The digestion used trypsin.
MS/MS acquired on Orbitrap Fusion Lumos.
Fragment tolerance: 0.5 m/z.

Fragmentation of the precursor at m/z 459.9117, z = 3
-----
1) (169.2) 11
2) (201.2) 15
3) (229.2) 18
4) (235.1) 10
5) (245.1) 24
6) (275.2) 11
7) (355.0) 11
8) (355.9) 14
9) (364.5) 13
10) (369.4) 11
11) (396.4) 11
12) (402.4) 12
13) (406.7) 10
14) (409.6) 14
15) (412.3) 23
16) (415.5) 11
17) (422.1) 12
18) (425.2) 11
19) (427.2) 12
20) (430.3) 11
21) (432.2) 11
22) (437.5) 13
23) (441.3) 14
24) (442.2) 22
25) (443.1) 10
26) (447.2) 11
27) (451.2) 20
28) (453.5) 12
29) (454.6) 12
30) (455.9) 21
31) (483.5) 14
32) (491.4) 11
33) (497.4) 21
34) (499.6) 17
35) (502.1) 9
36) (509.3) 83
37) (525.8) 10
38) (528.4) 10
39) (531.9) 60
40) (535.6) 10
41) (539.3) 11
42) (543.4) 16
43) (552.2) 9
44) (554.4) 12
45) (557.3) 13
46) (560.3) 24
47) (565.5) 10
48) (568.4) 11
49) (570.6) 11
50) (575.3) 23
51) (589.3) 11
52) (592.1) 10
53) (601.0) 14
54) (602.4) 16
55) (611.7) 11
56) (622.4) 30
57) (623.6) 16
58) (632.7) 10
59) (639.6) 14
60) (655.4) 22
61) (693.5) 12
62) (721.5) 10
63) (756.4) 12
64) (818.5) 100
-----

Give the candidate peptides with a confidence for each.
IDSPM[Oxidation]PVIPHQK
ID confidence: confident, 99%

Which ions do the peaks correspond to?
| m/z | ion |
|---|---|
| 818.5 | y7 |
| 509.3 | y4 |
| 531.9 | y9 2+ |
| 622.4 | y5 |
| 560.3 | b5 |
| 412.3 | y3 |
| 575.3 | y10 2+ |
| 229.2 | b2 |
| 201.2 | a2 |
| 483.5 | y8 2+ |
| 756.4 | b7 |
| 491.4 | y4-H2O |
| 275.2 | y2 |
| 721.5 | y6 |

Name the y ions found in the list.
y2, y3, y4, y5, y6, y7, y8, y9 and y10.

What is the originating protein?
LIM domain-binding protein 3 isoform X1 (LDB3, A0A6J0ULN4), residues 96 to 107.

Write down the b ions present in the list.
b2, b5 and b7.